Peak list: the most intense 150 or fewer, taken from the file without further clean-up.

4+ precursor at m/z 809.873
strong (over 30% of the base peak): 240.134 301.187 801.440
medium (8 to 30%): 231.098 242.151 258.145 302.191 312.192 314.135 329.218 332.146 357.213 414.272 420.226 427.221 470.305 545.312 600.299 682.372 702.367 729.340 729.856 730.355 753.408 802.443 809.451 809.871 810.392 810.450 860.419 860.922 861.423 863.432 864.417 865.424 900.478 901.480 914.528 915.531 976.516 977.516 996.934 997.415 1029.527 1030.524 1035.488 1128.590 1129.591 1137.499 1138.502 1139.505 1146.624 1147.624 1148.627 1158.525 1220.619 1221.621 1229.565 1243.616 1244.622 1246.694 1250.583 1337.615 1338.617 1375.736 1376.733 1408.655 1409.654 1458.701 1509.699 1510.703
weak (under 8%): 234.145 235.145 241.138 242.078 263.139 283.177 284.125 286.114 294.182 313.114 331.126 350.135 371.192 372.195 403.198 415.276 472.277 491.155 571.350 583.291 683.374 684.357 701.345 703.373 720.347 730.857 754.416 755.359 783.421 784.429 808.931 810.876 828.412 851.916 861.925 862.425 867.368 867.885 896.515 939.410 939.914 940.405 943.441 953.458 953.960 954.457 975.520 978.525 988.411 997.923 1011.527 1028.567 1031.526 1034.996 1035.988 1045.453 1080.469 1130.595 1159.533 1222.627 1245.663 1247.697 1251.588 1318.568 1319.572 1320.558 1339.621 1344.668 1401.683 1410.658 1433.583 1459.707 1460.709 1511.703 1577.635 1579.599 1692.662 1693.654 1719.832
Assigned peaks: 301.187 [y3] | 414.272 [y4] | 545.312 [y5] | 682.372 [y6] | 753.408 [y7] | 900.478 [y8] | 1029.527 [y9] | 1128.590 [y10] | 1243.616 [y11] | 1344.668 [y12] | 1401.683 [y13] | 701.345 [y13²⁺] | 1458.701 [y14] | 729.856 [y14²⁺] | 939.410 [y18²⁺] | 996.934 [y19²⁺] | 231.098 [b2] | 332.146 [b3] | 702.367 [b6] | 801.440 [b7] | 914.528 [b8] | 1028.567 [b9] | 283.177 [y3-H2O] | 988.411 [y19-NH3²⁺] | 314.135 [b3-H2O] | 427.221 [b4-H2O] | 684.357 [b6-H2O] | 783.421 [b7-H2O] | 896.515 [b8-H2O] | 1011.527 [b9-NH3] | 809.871 [precursor⁴⁺] | 240.134 [int KE-H2O] | 258.145 [int KE] | 313.114 [int NSE-H2O] | 331.126 [int NSE] | 357.213 [int KEV] | 472.277 [int ETIK] | 241.138 [int KE-H2O iso1] | 302.191 [y3 iso1] | 415.276 [y4 iso1] | 683.374 [y6 iso1] | 703.373 [b6 iso1] | 730.355 [y14²⁺ iso1] | 730.857 [y14²⁺ iso2] | 754.416 [y7 iso1] | 784.429 [b7-H2O iso1] | 802.443 [b7 iso1] | 901.480 [y8 iso1] | 915.531 [b8 iso1] | 939.914 [y18²⁺ iso1] | 1030.524 [y9 iso1] | 1031.526 [y9 iso2] | 1129.591 [y10 iso1] | 1130.595 [y10 iso2] | 1244.622 [y11 iso1] | 1459.707 [y14 iso1] | 1460.709 [y14 iso2]
Candidate peptides:
1) TETIKEVINSEDGSDC(+57.02)GGTDVEFAHMLPGK (0.99)
Mods: carbamidomethylation on C16
Monoisotopic mass: 3235.4649 Da
Backbone bonds with an ion: 20 of 29
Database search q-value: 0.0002
Stretches of unproven order: T1-E2, I4-E6, S10-E11, G13-C16, P28-K30

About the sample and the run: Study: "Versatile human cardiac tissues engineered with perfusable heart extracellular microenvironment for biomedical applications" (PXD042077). The sample was prepared from Sus scrofa domesticus. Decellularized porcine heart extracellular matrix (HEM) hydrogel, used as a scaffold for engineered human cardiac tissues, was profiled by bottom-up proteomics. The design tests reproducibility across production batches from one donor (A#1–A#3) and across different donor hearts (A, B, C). Experimental condition: material: decellularized heart extracellular matrix hydrogel. The peptides result from digestion with trypsin. Run on Q Exactive HF, fragmented with HCD.